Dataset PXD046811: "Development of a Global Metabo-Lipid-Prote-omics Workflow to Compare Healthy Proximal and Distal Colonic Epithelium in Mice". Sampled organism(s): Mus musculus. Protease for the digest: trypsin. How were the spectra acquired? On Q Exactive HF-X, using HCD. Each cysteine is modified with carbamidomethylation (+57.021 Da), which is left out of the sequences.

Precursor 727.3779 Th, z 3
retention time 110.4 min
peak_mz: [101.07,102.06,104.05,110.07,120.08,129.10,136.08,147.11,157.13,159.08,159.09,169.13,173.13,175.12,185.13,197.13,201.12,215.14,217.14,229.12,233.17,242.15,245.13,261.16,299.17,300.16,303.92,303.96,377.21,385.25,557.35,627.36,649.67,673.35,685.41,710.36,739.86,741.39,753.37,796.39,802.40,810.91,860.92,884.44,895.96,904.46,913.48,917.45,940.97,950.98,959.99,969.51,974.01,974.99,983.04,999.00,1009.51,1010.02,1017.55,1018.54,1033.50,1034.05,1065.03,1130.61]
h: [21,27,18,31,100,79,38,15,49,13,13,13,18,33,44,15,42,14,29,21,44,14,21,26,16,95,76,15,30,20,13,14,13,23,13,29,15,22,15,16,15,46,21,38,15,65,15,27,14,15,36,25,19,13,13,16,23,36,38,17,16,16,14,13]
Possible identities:
1. LADLFGW[Dioxidation]SQLIYNHITTR	probable, 85%
PTMs: dioxidation on W7; Monoisotopic mass: 2179.1062 Da; Precursor error: +2.6 ppm; Share of listed intensity explained: 52%; Bond coverage: 11 of 17; Protein match: Alpha-adducin (Add1, Q9QYC0); Position in protein: 155-172; Residues the ladder does not order: L1-A2, G6-W7, S8-L10, H14-I15
Ions assigned: y1 (175.12), y3 (377.21), y5 (627.36), y6 (741.39), y7 (904.46), y8 (1017.55), y11++ (673.35), y13++ (810.91), y14++ (884.44), y15++ (940.97), b2 (185.13), b3 (300.16), y13-NH3++ (802.40), a2 (157.13), internal IT-H2O (197.13), internal DL-CO (201.12), internal IT (215.14), internal DL (229.12), internal LF-CO (233.17), internal QL (242.15), internal LF (261.16), Q immonium (101.07), H immonium (110.07), F immonium (120.08), Y immonium (136.08), W immonium (159.09)